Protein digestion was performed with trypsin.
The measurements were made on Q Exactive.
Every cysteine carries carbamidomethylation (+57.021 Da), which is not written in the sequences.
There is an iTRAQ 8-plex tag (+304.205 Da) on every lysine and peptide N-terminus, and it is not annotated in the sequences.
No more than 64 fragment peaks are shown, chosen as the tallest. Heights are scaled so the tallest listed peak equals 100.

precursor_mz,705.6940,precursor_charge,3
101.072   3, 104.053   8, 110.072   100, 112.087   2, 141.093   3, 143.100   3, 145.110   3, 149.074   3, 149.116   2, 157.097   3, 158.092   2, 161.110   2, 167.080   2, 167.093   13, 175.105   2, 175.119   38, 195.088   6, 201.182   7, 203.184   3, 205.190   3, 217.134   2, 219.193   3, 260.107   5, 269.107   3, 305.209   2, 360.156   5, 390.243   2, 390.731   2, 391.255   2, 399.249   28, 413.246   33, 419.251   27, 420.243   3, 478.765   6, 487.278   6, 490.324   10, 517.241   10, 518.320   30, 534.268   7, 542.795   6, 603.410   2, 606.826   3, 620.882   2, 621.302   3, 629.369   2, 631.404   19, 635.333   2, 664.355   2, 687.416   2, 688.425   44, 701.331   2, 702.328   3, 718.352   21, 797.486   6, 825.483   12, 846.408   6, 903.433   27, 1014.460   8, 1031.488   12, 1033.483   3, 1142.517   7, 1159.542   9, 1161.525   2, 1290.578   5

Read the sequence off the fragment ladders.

The precursor ion at m/z 705.6940 carries charge 3+, so its neutral mass is 2114.060 Da.

Beginning at water plus a proton (19.018), read the y ions from the C-terminus:
y1 175.119: +156.101 = R
y 534.268: +359.149 = a stretch that the mass alone does not identify
y 621.302: +87.034 = S
y 718.352: +97.050 = P
y 846.408: +128.056 = a gap, perhaps Q, or A + G
y 903.433: +57.025 = G
y 1031.488: +128.055 = Q
y 1159.542: +128.054 = Q
y 1290.578: +131.036 = M
From the end of the y ladder to the whole peptide (MH+): 824.49 = a stretch that the mass alone does not identify

b series, N-terminal end first, starting from the mass of a proton (1.007):
b1 419.251: +418.244 = N with the terminal +304.21
b2 518.320: +99.069 = V
b3 631.404: +113.084 = L/I
b4 688.425: +57.021 = G
b5 825.483: +137.058 = H

Sequence with mass gaps: NVLGHMQQG<128.056>PS<359.149>R. L is written for L/I.

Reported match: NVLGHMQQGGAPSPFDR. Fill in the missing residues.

The gap of 128.056 is GA, calculated 128.059.
The gap of 359.149 is PFD, calculated 359.148.
Whole peptide: calculated 2114.063 Da, measured 2114.060.

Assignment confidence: confident, 99%
Peak identities:
101.072 immonium Q
104.053 immonium M
110.072 immonium H
112.087 immonium R-NH3
158.092 y1-NH3
167.093 int(GH-CO)
175.119 y1
195.088 int(GH)
260.107 int(MQ)
269.107 int(HM)
305.209 tag ion
360.156 int(PFD)
391.255 a1
413.246 b5(2+)
419.251 b1
478.765 b6(2+)
490.324 a2
517.241 y4-NH3
518.320 b2
534.268 y4
542.795 b7(2+)
603.410 a3
606.826 b8(2+)
621.302 y5
631.404 b3
635.333 b9(2+)
688.425 b4
701.331 y6-NH3
718.352 y6
797.486 a5
825.483 b5
846.408 y8
903.433 y9
1014.460 y10-NH3
1031.488 y10
1142.517 y11-NH3
1159.542 y11
1290.578 y12